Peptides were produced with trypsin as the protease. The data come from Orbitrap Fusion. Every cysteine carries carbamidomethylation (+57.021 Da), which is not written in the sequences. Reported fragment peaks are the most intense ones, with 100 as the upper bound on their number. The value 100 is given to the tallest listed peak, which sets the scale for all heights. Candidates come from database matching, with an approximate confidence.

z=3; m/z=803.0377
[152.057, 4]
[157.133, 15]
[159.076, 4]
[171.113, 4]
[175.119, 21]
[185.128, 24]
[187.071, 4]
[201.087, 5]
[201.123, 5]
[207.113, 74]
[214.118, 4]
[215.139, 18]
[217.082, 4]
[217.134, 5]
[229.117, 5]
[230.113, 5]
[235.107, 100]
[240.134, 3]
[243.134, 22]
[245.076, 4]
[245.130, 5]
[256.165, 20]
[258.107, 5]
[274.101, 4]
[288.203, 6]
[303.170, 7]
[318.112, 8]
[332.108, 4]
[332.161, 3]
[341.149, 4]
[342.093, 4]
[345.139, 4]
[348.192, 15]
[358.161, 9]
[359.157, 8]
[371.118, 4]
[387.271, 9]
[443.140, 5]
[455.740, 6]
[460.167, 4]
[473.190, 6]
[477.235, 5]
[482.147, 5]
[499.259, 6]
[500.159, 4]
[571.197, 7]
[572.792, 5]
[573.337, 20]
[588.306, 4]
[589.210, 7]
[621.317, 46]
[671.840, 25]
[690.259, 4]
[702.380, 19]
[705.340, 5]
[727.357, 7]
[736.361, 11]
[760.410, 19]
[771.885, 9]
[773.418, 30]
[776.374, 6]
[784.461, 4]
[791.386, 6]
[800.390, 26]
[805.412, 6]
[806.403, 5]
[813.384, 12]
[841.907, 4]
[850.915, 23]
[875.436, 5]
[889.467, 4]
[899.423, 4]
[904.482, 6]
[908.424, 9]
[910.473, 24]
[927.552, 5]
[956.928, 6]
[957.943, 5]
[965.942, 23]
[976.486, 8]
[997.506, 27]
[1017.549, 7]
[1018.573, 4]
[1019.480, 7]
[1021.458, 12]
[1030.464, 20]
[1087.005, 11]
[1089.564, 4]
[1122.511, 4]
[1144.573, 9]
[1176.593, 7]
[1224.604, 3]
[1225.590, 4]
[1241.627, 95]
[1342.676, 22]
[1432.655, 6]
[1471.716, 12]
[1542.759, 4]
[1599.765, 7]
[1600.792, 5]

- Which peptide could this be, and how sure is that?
  #1 YALEDDTGAETPFSHAEGEVLR | 99%

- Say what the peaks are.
  157.133 AL-28 internal, 159.076 TG internal, 175.119 y1, 185.128 AL internal, 187.071 EG internal, 201.087 AE internal, 201.123 EV-28 internal, 207.113 a2, 215.139 LE-28 internal, 217.082 DT internal, 217.134 PF-28 internal, 229.117 EV internal, 230.113 TGA internal, 235.107 b2, 243.134 LE internal, 245.076 ED internal, 245.130 PF internal, 258.107 GAE internal, 274.101 DTG internal, 288.203 y2, 332.108 DDT internal, 332.161 PFS internal, 345.139 DTGA internal, 348.192 b3, 358.161 LED internal, 359.157 TGAE internal, 387.271 y3, 455.740 y8(2+), 473.190 LEDD internal, 477.235 b4, 499.259 y9(2+), 572.792 y10(2+), 573.337 y5, 621.317 y11(2+), 671.840 y12(2+), 702.380 y6, 727.357 y13-18(2+), 736.361 y13(2+), 771.885 y14(2+), 773.418 y7, 791.386 y15-18(2+), 800.390 y15(2+), 841.907 y16-18(2+), 850.915 y16(2+), 899.423 y17-18(2+), 908.424 y17(2+), 910.473 y8, 956.928 y18-18(2+), 965.942 y18(2+), 997.506 y9, 1021.458 y19-18(2+), 1030.464 y19(2+), 1087.005 y20(2+), 1144.573 y10, 1224.604 y11-17, 1241.627 y11, 1342.676 y12, 1471.716 y13, 1542.759 y14, 1599.765 y15
Likely interfering peptide: MADLSLTDPAAFQAR (2+, m/z 803.90): 318.112 b3, 760.410 y7, 875.436 y8, 976.486 y9, 1089.564 y10, 1176.593 y11